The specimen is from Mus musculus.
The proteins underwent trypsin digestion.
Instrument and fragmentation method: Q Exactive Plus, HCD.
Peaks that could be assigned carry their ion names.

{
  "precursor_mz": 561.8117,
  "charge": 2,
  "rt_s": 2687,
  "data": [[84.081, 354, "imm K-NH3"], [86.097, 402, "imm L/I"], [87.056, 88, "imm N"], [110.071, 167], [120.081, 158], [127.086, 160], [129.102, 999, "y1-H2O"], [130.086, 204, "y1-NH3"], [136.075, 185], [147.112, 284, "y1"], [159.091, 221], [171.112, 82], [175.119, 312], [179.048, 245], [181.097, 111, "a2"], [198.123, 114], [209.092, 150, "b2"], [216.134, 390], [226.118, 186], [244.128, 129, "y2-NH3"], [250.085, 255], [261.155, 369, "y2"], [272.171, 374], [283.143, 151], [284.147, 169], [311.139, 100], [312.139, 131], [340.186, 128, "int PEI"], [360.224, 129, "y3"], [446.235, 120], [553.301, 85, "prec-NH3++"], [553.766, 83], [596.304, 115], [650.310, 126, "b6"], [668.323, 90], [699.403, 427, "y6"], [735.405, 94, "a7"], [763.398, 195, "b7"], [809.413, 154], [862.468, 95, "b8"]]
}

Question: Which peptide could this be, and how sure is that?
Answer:
1. (pyro)-QPSKPEIVNK, confident

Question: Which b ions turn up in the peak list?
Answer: b2, b6, b7 and b8.